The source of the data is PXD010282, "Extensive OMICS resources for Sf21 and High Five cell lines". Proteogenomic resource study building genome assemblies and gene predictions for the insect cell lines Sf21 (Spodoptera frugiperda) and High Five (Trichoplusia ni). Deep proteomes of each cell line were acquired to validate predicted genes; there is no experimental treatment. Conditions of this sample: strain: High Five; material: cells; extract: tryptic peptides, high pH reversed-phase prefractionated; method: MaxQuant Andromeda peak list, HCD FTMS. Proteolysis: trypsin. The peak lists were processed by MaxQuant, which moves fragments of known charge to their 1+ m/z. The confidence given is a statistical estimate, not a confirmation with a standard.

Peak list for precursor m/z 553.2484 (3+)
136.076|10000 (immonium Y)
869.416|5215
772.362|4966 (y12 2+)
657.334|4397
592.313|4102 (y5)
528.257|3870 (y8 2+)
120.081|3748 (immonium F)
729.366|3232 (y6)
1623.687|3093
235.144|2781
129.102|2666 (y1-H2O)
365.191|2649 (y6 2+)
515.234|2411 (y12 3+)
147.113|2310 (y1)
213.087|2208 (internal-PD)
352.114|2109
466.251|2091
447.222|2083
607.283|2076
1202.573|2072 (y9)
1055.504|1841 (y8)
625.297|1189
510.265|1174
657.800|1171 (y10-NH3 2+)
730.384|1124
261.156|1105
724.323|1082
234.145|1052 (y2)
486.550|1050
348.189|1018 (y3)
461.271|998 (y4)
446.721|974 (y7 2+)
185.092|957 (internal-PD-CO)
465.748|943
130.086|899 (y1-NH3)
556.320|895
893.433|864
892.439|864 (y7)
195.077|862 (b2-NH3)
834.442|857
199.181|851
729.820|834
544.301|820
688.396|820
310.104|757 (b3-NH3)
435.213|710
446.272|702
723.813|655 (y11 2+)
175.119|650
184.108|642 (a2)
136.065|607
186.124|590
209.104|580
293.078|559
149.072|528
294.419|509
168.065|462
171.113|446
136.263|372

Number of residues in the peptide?
Length: 13 residues.

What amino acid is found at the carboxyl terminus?
That is lysine (K).

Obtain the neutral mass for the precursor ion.
Taking the proton mass 1.00728 off the m/z and then multiplying by 3 gives 1656.723 Da.

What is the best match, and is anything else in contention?
NPDEFYYHMINSK
Estimated probability: 99%